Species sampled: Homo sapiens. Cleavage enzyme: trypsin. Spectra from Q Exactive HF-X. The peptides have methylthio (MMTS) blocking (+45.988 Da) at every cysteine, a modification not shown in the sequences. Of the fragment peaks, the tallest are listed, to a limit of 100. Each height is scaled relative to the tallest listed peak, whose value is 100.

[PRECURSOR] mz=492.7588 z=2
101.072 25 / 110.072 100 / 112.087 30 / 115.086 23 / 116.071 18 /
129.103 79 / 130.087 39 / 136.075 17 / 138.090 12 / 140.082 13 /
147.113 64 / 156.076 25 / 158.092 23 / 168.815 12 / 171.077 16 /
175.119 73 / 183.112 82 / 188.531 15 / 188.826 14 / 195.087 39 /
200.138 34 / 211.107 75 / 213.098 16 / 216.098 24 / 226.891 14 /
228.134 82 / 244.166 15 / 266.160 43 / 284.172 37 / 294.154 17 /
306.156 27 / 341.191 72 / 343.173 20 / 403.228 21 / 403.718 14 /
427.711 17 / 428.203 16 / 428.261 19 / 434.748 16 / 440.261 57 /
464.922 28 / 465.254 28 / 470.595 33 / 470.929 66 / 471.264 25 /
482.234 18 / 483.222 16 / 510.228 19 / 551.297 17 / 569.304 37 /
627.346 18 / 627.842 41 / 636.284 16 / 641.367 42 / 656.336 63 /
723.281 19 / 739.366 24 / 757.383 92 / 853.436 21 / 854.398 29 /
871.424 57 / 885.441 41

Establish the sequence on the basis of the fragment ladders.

The neutral mass calculated from the precursor m/z 492.7588 and charge 2+ is 983.503 Da.

y series, read from the C-terminus, beginning at water plus a proton (19.018):
y1 147.113: +128.095 = K
y2 284.172: +137.059 = H
y3 341.191: +57.019 = G
y4 440.261: +99.070 = V
y5 569.304: +129.043 = E
y6 656.336: +87.032 = S
y7 757.383: +101.047 = T
y8 871.424: +114.041 = N
Step from the final y ion to the whole peptide (MH+): 113.09 = L/I

The sequence assigned to this spectrum is LNTSEVGHK, and its computed mass is 983.504 Da. Caveat: nothing in these steps tells L from I.

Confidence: firm, 99%
Peak labels: 110.072 (imm H), 129.103 (y1-18), 130.087 (y1-17), 147.113 (y1), 195.087 (internal GH), 200.138 (a2), 211.107 (b2-17), 216.098 (internal NT), 228.134 (b2), 266.160 (y2-18), 284.172 (y2), 294.154 (internal VGH), 341.191 (y3), 440.261 (y4), 551.297 (y5-18), 569.304 (y5), 656.336 (y6), 739.366 (y7-18), 757.383 (y7), 854.398 (y8-17), 871.424 (y8)